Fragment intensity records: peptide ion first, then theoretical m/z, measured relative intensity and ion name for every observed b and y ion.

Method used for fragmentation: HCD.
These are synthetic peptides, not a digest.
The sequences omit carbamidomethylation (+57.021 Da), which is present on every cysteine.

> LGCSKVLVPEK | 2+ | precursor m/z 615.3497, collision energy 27
147.113: 155 y1
171.113: 28 b2
276.155: 45 y2
331.143: 78 b3
373.208: 1000 y3
418.175: 23 b4
472.277: 128 y4
530.297: 214 y9(2+)
546.270: 52 b5
558.808: 280 y10(2+)
585.361: 91 y5
645.339: 107 b6
684.429: 129 y6
758.423: 159 b7
812.524: 63 y7
857.491: 730 b8
899.556: 98 y8
954.544: 19 b9
1059.587: 19 y9
1083.587: 69 b10
1116.608: 15 y10

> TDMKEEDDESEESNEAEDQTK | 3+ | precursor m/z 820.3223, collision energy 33
147.113: 121 y1
217.082: 664 b2
248.160: 273 y2
348.122: 78 b3
376.219: 230 y3
410.688: 14 y7(2+)
476.217: 76 b4
482.682: 103 b8(2+)
491.246: 538 y4
547.203: 116 b9(2+)
590.719: 76 b10(2+)
605.260: 151 b5
620.289: 527 y5
655.240: 45 b11(2+)
691.326: 1000 y6
719.762: 36 b12(2+)
734.303: 189 b6
763.278: 17 b13(2+)
820.368: 554 y7
849.329: 194 b7
863.332: 38 y15(2+)
884.820: 41 b15(2+)
934.411: 448 y8
964.356: 298 b8
1021.443: 688 y9
1093.399: 282 b9
1150.486: 243 y10
1180.431: 147 b10
1279.528: 72 y11
1309.474: 134 b11
1366.560: 38 y12
1438.516: 49 b12
1525.548: 31 b13

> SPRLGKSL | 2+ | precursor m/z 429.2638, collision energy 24
132.102: 147 y1
185.092: 17 b2
219.134: 781 y2
320.200: 376 b6(2+)
337.221: 22 y6(2+)
341.193: 56 b3
347.229: 29 y3
363.716: 1000 b7(2+)
385.748: 121 y7(2+)
404.250: 40 y4
454.277: 49 b4
511.299: 100 b5
517.334: 33 y5
639.394: 923 b6
673.436: 26 y6
726.426: 87 b7

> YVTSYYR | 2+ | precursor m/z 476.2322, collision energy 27
175.119: 22 y1
263.139: 185 b2
294.642: 1 y4(2+)
338.182: 18 y2
345.166: 11 y5(2+)
364.187: 19 b3
394.701: 2 y6(2+)
451.219: 1 b4
501.246: 49 y3
588.278: 124 y4
614.282: 1 b5
689.325: 1000 y5
788.394: 77 y6

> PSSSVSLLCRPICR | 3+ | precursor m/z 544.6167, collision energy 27
175.119: 22 y1
185.092: 120 b2
272.124: 16 b3
351.197: 4 y5(2+)
359.156: 15 b4
431.213: 10 y6(2+)
448.234: 3 y3
458.225: 10 b5
487.755: 19 y7(2+)
544.297: 314 y8(2+)
545.286: 486 y4
587.813: 190 y9(2+)
637.347: 113 y10(2+)
658.341: 3 b7
680.863: 174 y11(2+)
724.379: 771 y12(2+)
729.366: 11 b13(2+)
767.895: 1000 y13(2+)

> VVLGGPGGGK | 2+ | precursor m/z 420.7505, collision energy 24
199.144: 360 b2
204.134: 3 y2
261.156: 3 y3
312.228: 26 b3
318.177: 2 y4
321.682: 94 y8(2+)
369.250: 3 b4
371.216: 20 y9(2+)
415.230: 31 y5
472.251: 56 y6
529.273: 321 y7
642.357: 1000 y8
741.425: 58 y9

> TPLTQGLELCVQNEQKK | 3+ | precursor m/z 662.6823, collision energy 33
147.113: 1000 y1
199.108: 800 b2
275.208: 501 y2
312.192: 416 b3
403.266: 186 y3
413.239: 138 b4
517.258: 145 y8(2+)
532.309: 595 y4
541.298: 142 b5
573.800: 139 y9(2+)
598.320: 188 b6
638.322: 115 y10(2+)
646.352: 713 y5
711.404: 194 b7
774.410: 608 y6
787.404: 134 y13(2+)
837.928: 688 y14(2+)
840.446: 816 b8
873.479: 580 y7
894.470: 191 y15(2+)
953.530: 176 b9
1033.510: 533 y8
1146.594: 366 y9

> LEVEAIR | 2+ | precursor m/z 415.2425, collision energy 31
175.119: 334 y1
243.134: 453 b2
288.203: 69 y2
294.179: 37 y5(2+)
342.202: 32 b3
359.240: 189 y3
488.283: 335 y4
587.351: 1000 y5
716.394: 429 y6

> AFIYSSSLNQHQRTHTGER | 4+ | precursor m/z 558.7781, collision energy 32
175.119: 77 y1
219.113: 468 b2
332.197: 91 b3
361.183: 17 y3
428.723: 45 y7(2+)
455.224: 30 y11(3+)
462.231: 35 y4
492.752: 92 y8(2+)
492.919: 37 y12(3+)
521.929: 102 y13(3+)
545.274: 88 b14(3+)
550.940: 224 y14(3+)
561.282: 147 y9(2+)
579.951: 439 y15(3+)
582.292: 8 b5
599.290: 31 y5
625.311: 95 y10(2+)
634.305: 408 y16(3+)
672.000: 50 y17(3+)
682.332: 313 y11(2+)
700.337: 30 y6
738.874: 163 y12(2+)
782.390: 309 y13(2+)
817.408: 76 b14(2+)
825.906: 555 y14(2+)
869.422: 1000 y15(2+)
950.954: 248 y16(2+)
1007.496: 7 y17(2+)